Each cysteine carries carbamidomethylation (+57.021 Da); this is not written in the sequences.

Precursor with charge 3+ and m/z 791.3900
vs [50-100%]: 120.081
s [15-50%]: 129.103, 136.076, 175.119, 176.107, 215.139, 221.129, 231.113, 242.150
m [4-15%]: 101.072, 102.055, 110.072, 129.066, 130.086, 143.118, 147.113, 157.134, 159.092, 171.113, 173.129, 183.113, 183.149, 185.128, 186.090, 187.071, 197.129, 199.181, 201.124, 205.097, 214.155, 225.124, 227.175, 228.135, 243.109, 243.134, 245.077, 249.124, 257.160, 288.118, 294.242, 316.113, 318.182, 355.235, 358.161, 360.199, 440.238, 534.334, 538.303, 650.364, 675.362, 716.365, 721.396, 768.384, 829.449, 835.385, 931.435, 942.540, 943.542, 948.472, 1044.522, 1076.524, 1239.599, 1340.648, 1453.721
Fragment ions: y1 at 175.12, y4 at 538.30, y5 at 675.36, y6 at 835.39, y7 at 948.47, y8 at 1076.52, y9 at 1239.60, y10 at 1340.65, y11 at 1453.72, b2 at 249.12, y2-17 at 257.16, y7-17 at 931.44, b2-18 at 231.11, a2 at 221.13, int AD at 187.07, int LT-18 at 197.13, int IL-28 at 199.18, int QL-28 at 214.16, int LT at 215.14, int EL-18 at 225.12, int IL at 227.18, int QL at 242.15, int EL at 243.13, int DE at 245.08, int TAD at 288.12, int ADE at 316.11, int DEL at 358.16, imm(Q) at 101.07, imm(E) at 102.06, imm(H) at 110.07, imm(F) at 120.08, imm(Y) at 136.08
ID: FTADELQ[Deamidated]ILTYQLCHTYVR
Certainty: 60%
Lower-ranked matches: FTADELQ[Deamidated]LLTYQLCHTYVR - 35%; FTADELQILTYQLCHTYVR isolated at M+1 - 5%

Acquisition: The sample analysed here came from Homo sapiens. Digested with trypsin. Method used for fragmentation: HCD.